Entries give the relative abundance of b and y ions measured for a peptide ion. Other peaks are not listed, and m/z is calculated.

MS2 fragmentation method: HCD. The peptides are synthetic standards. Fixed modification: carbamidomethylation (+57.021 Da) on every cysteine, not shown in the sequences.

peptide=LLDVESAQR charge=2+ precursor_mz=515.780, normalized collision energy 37
175.119	14	y1
227.175	16	b2
303.178	2	y2
342.202	18	b3
374.215	4	y3
461.247	29	y4
590.289	33	y5
689.358	36	y6
804.385	100	y7
917.469	19	y8

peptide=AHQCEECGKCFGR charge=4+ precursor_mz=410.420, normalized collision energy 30
175.119	19	y1
209.103	63	b2
232.140	30	y2
249.100	2	b4++
270.123	2	y4++
295.467	2	y7+++
313.621	3	b5++
334.171	8	y5++
337.162	47	b3
362.682	33	y6++
379.209	46	y3
442.697	73	y7++
497.193	26	b4
507.218	15	y8++
539.240	100	y4
571.740	2	y9++
626.235	15	b5
667.334	15	y5
724.356	32	y6
755.278	2	b6

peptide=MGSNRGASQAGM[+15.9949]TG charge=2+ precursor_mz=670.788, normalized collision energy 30
177.087	56	y2
189.069	8	b2
276.101	30	b3
324.122	23	y3
381.144	13	y4
445.201	12	b9++
452.181	24	y5
480.719	12	b10++
509.230	57	b11++
546.245	20	b5
582.748	46	b12++
633.272	14	b13++
667.272	11	y7
674.304	51	b7
761.336	28	b8
889.394	91	b9
960.432	100	b10
1017.453	88	b11
1164.488	30	b12

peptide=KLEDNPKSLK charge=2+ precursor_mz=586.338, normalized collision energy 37
147.113	19	y1
242.186	6	b2
260.197	5	y2
343.713	1	y6++
347.229	13	y3
371.229	4	b3
486.256	18	b4
572.377	4	y5
686.420	100	y6
697.352	3	b6
801.446	14	y7
825.446	2	b7
912.479	10	b8
930.489	33	y8
1025.563	5	b9
1043.573	29	y9

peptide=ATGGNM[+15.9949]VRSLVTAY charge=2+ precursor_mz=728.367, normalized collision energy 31
173.092	100	b2
182.081	82	y1
253.118	69	y2
287.135	5	b4
354.166	32	y3
401.178	6	b5
445.711	12	b9++
453.234	11	y4
502.253	35	b10++
548.213	4	b6
551.787	24	b11++
602.311	23	b12++
637.830	6	b13++
803.383	12	b8
809.452	15	y7
890.415	8	b9
908.520	9	y8
1003.499	42	b10
1055.555	4	y9
1102.567	84	b11
1203.615	30	b12
1226.620	4	y11
1274.652	14	b13
1283.641	14	y12

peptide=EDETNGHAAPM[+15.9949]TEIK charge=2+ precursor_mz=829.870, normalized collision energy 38
147.113	100	y1
245.077	44	b2
260.197	83	y2
374.119	16	b3
389.239	10	y3
490.287	30	y4
507.258	6	y9++
511.712	6	b10++
585.230	6	b11++
646.231	9	b6
734.375	46	y6
783.290	55	b7
805.412	18	y7
854.328	68	b8
876.450	20	y8
925.365	80	b9
1013.508	5	y9
1070.530	6	y10

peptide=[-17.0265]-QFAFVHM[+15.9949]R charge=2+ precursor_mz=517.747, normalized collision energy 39
175.119	56	y1
259.108	22	b2
279.644	24	y4++
322.154	35	y2
330.145	57	b3
353.179	13	y5++
388.697	6	y6++
459.213	100	y3
477.213	13	b4
558.282	52	y4
576.282	3	b5
705.350	20	y5
776.387	7	y6

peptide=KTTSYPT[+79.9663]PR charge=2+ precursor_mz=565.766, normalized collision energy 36
175.119	17	y1
230.150	7	b2
272.172	100	y2
550.238	7	y4
581.293	7	b5
901.382	7	y7

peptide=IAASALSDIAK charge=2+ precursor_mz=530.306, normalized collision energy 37
147.113	9	y1
185.128	100	b2
218.150	19	y2
256.166	11	b3
331.234	21	y3
343.198	12	b4
414.235	7	b5
446.261	13	y4
533.293	35	y5
646.377	31	y6
717.414	23	y7
729.378	5	b8
804.446	34	y8
875.483	50	y9
946.520	33	y10

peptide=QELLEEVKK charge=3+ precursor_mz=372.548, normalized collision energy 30
147.113	60	y1
187.642	14	y3++
258.108	13	b2
275.208	57	y2
316.684	11	y5++
371.193	18	b3
373.226	37	y6++
374.276	36	y3
429.768	11	y7++
503.319	72	y4
632.361	100	y5
745.445	41	y6

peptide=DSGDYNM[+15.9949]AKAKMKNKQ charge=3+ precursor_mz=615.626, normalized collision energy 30
147.076	25	y1
203.066	40	b2
260.088	7	b3
275.171	7	y2
324.679	2	y5++
375.115	13	b4
388.726	2	y6++
389.214	5	y3
424.245	3	y7++
488.292	2	y8++
517.309	6	y4
523.811	3	y9++
538.178	2	b5
597.328	7	y10++
648.350	9	y5
654.350	24	y11++
735.881	45	y12++
793.395	26	y13++
821.906	100	y14++
847.482	5	y7
849.901	7	b15++
865.422	5	y15++
975.577	2	y8
1046.614	2	y9

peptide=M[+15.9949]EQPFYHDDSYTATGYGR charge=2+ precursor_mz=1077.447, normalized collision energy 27
232.140	4	y2
277.085	11	b2
405.144	33	b3
452.225	9	y4
553.273	11	y5
624.310	7	y6
649.265	9	b5
671.787	4	y12++
725.358	11	y7
753.318	7	y13++
812.328	15	b6
875.379	100	y15++
939.408	20	y16++
949.387	11	b7
975.453	17	y9
1064.414	7	b8
1090.480	11	y10
1179.441	9	b9
1205.507	24	y11
1342.566	52	y12
1505.629	22	y13
1601.621	4	b13
1652.698	7	y14
1749.750	35	y15

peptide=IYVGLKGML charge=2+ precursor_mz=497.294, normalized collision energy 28
132.102	7	y1
263.142	4	y2
277.155	62	b2
320.164	2	y3
359.220	2	y7++
376.223	3	b3
433.245	3	b4
440.752	2	y8++
448.259	17	y4
561.343	7	y5
618.364	51	y6
717.433	100	y7
731.445	3	b7
862.486	6	b8
880.496	25	y8

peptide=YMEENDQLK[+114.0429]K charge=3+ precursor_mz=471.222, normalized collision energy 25
147.113	100	y1
295.111	57	b2
373.214	7	y5++
389.251	87	y2
424.154	22	b3
494.757	11	y7++
502.335	100	y3
553.196	30	b4
559.278	69	y8++
624.798	80	y9++
630.393	25	y4
667.239	17	b5
745.420	21	y5
782.266	22	b6
859.463	21	y6
988.506	20	y7